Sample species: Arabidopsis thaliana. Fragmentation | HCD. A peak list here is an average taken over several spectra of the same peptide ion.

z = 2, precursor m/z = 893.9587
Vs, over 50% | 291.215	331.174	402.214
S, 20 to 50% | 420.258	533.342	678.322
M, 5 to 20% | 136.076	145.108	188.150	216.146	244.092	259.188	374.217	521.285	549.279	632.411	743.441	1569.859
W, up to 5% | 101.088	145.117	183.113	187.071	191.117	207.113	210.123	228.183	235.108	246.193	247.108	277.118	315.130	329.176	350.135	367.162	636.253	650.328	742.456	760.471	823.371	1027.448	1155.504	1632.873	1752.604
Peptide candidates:
* (+144.10)-ADAFEYADQVLEK(+144.10)	almost certain
Mods: an iTRAQ 4-plex tag on the N-terminus and an iTRAQ 4-plex tag on K13 | Elemental formula: C75[13C]6H123N17[15N]2O26 | Calculated mass: 1785.9029 Da | Intensity explained: 90% | Backbone bonds with an ion: 10 of 12 | From protein: UPF0603 protein At1g54780, chloroplastic (At1g54780, Q9ZVL6) | Residues: 142-154 | Organism: Arabidopsis thaliana | Residues the ladder does not order: Y6-D8
Identified fragments: 136.076 Imm-Y | 145.108 tag ion | 187.071 DA internal | 188.150 a1 | 207.113 YA-CO internal | 216.146 b1 | 235.108 YA internal | 244.092 DQ internal | 277.118 FE internal | 291.215 y1 | 315.130 ADQ internal | 331.174 b2 | 350.135 YAD internal | 374.217 a3 | 402.214 b3 | 420.258 y2 | 521.285 a4 | 533.342 y3 | 549.279 b4 | 632.411 y4 | 650.328 a5 | 678.322 b5 | 742.456 y5-H2O | 743.441 y5-NH3 | 760.471 y5 | 823.371 b6-H2O | 1027.448 b8 | 1155.504 b9